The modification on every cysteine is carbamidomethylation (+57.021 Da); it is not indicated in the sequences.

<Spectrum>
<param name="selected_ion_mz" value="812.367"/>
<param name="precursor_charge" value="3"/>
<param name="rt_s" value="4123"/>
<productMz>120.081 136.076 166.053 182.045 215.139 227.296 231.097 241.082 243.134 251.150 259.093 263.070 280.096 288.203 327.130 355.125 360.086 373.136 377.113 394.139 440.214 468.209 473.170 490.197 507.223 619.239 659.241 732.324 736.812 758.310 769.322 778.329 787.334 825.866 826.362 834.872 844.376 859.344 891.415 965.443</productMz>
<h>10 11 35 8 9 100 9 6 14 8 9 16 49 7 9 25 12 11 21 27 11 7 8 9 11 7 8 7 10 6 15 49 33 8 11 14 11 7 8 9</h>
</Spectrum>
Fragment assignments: 166.053: y1 +M[+15.9949] | 280.096: y2 +N | 394.139: y3 +N | 507.223: y4 +L | 259.093: b2 +EE | 373.136: b3 +N | 736.812: b12^2 | 787.334: b13^2 +T | 263.070: y2-NH3 | 377.113: y3-NH3 | 490.197: y4-NH3 | 619.239: y5-NH3 | 732.324: y6-NH3 | 241.082: b2-H2O | 355.125: b3-H2O | 468.209: b4-H2O | 778.329: b13-H2O^2 | 834.872: b14-H2O^2 | 891.415: b15-H2O^2 | 231.097: a2 | 215.139: internal TL | 243.134: internal LE
Match: EENLSMHQM[+15.9949]LDQTLLELNNM[+15.9949], 70% or EENLSM[+15.9949]HQMLDQTLLELNNM[+15.9949], 20%
The doubt is over which residue is modified.

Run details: The sample was obtained from Homo sapiens. The digestion used trypsin. Measured on Orbitrap Exploris 480 (HCD).